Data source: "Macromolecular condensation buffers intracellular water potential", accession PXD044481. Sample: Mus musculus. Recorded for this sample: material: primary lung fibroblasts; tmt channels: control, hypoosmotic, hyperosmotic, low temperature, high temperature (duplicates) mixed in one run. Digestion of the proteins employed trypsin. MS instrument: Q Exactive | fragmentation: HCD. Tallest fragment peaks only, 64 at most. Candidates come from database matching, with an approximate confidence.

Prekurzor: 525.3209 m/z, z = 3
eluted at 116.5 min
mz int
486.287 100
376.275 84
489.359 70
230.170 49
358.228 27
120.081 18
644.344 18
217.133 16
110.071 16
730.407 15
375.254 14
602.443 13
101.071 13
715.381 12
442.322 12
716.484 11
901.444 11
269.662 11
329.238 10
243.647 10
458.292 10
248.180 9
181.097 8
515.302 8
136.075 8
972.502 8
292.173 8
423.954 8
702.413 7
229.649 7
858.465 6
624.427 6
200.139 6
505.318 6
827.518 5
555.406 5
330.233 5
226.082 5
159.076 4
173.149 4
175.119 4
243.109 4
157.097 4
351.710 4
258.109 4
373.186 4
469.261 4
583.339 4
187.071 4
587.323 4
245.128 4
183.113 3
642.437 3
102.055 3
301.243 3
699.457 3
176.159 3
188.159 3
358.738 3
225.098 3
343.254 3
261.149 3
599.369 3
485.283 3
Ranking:
1. (tmt)-QQPFQNLLK(tmt) (99%)
Modified residues: a TMT 6/10/11-plex tag on the N-terminus and a TMT 6/10/11-plex tag on K9 | Share of listed intensity explained: 65% | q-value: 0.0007 | Protein: Regulator of nonsense transcripts 2 (Upf2, A2AT37) | Residues: 348-356 | Residues whose order the peaks leave open: none
Ions assigned: 101.071 is imm Q, 120.081 is imm F, 217.133 is internal PF-28, 230.170 is whole tag, 243.109 is internal QN, 245.128 is internal PF, 330.233 is a1, 358.228 is b1, 373.186 is internal QPF, 376.275 is y1, 458.292 is a2, 469.261 is b2-17, 486.287 is b2, 489.359 is y2, 583.339 is b3, 602.443 is y3, 699.457 is y4-17, 702.413 is a4, 716.484 is y4, 730.407 is b4, 827.518 is y5-17, 858.465 is b5, 972.502 is b6
Likely co-fragmented peptide: (tmt)-AVDEAADALLK(tmt), charge 3, m/z 525.31; its peaks: 515.302 is b3, 644.344 is b4, 715.381 is b5, 901.444 is b7